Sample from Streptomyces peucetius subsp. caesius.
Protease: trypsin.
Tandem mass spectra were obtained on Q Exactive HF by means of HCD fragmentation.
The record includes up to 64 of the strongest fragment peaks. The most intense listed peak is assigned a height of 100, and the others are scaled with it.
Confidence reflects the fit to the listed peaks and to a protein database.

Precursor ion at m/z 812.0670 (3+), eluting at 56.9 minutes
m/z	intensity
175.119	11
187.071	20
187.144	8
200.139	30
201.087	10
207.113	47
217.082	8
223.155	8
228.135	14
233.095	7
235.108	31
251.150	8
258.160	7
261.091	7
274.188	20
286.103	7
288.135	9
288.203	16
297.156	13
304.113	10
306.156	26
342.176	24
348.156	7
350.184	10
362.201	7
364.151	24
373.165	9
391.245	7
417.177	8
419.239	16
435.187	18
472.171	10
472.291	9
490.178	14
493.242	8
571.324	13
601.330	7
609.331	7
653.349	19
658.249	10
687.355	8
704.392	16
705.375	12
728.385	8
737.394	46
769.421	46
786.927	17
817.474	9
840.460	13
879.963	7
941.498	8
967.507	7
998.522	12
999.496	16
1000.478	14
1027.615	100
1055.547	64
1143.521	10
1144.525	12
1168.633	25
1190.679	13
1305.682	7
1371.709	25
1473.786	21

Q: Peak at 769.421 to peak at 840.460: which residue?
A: The residue mass of alanine (A) is 71.037, which matches the gap of 71.039.

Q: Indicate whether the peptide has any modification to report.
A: Modifications to report: none.

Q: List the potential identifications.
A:
#1 DASDTWWVPAHLGGTAPTPAEVR (confidence 0.99)

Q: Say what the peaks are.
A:
175.12,y1
187.07,b2
228.14,LGG internal
274.19,y2
286.10,SDT-H2O internal
304.11,SDT internal
306.16,PAH internal
419.24,PAHL internal
472.17,b5-H2O
490.18,b5
571.32,y5
653.35,y13(2+)
658.25,b6-H2O
728.39,y15-H2O(2+)
737.39,y15(2+)
769.42,y7
786.93,y16(2+)
840.46,y8
879.96,y17(2+)
941.50,y9
998.52,y10
1055.55,y11
1168.63,y12
1305.68,y13
1473.79,y15
Probable co-eluting peptide: SFEAYPIITQISGAK, 2+, precursor 812.94. Ions: b2 235.11, y4 362.20, b3 364.15, b4 435.19, y7 704.39, y8 817.47, y10 1027.62, y11 1190.68